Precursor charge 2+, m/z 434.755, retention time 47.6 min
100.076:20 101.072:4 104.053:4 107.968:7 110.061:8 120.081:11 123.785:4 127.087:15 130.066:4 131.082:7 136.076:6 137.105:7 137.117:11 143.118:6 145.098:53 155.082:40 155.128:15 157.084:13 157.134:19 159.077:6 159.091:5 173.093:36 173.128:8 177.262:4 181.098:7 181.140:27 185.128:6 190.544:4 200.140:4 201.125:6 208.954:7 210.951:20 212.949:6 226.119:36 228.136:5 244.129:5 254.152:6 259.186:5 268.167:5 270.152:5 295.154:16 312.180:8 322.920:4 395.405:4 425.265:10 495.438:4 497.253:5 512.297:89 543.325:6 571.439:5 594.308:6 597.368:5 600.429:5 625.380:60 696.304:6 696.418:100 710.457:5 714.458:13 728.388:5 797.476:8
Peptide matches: {"ATAISLMR[+6.0201]": "secure"}
Modifications: a heavy SILAC label on R8; Monoisotopic mass: 867.4944 Da; Explained intensity: 63%; Bonds covered: 6 of 7; Source protein: Transcription elongation factor SPT5 (SUPT5H, O00267); Location: 191-198; Species: Homo sapiens; Neutral mass: 867.495 Da
What each peak is: 181.140 [y1], 312.180 [y2], 425.265 [y3], 512.297 [y4], 625.380 [y5], 696.418 [y6], 173.093 [b2], 244.129 [b3], 295.154 [y2-NH3], 155.082 [b2-H2O], 226.119 [b3-H2O], 145.098 [a2], 157.134 [internal AI-CO], 173.128 [internal IS-CO], 185.128 [internal AI], 201.125 [internal IS], 104.053 [imm(M)]

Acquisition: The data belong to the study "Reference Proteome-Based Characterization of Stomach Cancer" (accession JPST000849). In terms of species, the sample is from Homo sapiens. Sample details: strain: MKN-74; material: cells; health: stomach cancer; fraction: fraction 7. The sample was digested using trypsin. The peptide ions were fragmented by HCD; the mass spectrometer was Q Exactive.